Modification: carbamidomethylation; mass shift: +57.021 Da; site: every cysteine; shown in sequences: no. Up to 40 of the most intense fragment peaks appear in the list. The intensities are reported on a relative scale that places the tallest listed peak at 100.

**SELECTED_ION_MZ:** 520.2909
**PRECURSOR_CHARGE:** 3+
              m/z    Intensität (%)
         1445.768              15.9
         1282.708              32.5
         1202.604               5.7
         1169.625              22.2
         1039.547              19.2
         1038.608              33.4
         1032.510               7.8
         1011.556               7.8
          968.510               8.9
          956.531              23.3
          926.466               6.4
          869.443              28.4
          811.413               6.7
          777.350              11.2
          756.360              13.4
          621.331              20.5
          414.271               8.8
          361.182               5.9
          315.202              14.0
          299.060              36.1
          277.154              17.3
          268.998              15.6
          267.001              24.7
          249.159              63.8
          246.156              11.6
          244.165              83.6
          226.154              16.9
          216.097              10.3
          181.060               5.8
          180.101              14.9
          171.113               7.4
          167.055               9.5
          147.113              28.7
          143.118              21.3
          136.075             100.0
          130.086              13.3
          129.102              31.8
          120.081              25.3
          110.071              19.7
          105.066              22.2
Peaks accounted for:
129.102: y1-H2O
130.086: y1-NH3
136.075: imm Y
143.118: int IG-CO
147.113: y1
171.113: int IG
226.154: y2-H2O
244.165: y2
249.159: a2
277.154: b2
315.202: y3
414.271: y4
1169.625: y11
1282.708: y12
1445.768: y13
Putative peptide: LYIGDRVVNDVAPK (confidence 0.99)
PTMs: none
Molecular formula: C70H115N19O21
Error: -0.4 ppm
Matched intensity: 55%
Bond coverage: 7 of 13
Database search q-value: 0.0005
Order not shown by the fragments: G4-D10

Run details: Digest: trypsin. Recorded on Q Exactive. Processing: isotope clusters collapsed and converted to charge 1; other peaks left as measured.